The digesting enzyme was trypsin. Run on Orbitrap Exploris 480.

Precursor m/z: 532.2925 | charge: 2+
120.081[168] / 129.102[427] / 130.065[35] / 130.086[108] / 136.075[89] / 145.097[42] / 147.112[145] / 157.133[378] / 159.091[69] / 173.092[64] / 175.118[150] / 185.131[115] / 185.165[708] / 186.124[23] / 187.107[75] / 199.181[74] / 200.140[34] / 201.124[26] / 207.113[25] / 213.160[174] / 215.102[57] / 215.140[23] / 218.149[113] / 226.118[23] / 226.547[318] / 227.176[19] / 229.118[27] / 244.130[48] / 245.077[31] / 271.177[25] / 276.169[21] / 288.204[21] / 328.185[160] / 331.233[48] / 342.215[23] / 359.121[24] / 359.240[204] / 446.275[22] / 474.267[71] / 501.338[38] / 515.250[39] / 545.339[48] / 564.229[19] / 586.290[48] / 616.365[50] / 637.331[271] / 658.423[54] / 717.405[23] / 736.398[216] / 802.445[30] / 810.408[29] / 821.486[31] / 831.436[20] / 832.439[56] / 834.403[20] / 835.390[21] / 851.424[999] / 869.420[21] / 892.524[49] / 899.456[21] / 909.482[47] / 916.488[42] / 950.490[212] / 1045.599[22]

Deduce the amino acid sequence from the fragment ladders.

The precursor, m/z 532.2925 with charge state 2+, has neutral mass 1062.570 Da.

y series | from C-terminus | start H2O + H+ (19.018):
y1 175.118: +156.100 = R
y2 288.204: +113.086 = L/I
y3 359.240: +71.036 = A
y4 474.267: +115.027 = D
y5 637.331: +163.064 = Y
y6 736.398: +99.067 = V
y7 851.424: +115.026 = D
y8 950.490: +99.066 = V
Going from the last y ion to the whole peptide (MH+): 113.09 = L/I

b series, read from the N-terminus, starting from a proton (1.007):
b2 213.160: +212.153 = a gap, perhaps L/I + V
b3 328.185: +115.025 = D

The peptide in the match is IVDVYDALR, at 1062.571 Da by calculation. The masses do not tell L from I, so that choice is not read from the ladders.

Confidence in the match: 99%
Labelled peaks: 136.075 [immonium Y] | 175.118 [y(1)] | 185.165 [a(2)] | 187.107 [int. VD-28] | 213.160 [b(2)] | 215.102 [int. VD] | 271.177 [y(2)-17] | 288.204 [y(2)] | 328.185 [b(3)] | 342.215 [y(3)-17] | 359.240 [y(3)] | 474.267 [y(4)] | 637.331 [y(5)] | 736.398 [y(6)] | 834.403 [y(7)-17] | 851.424 [y(7)] | 950.490 [y(8)]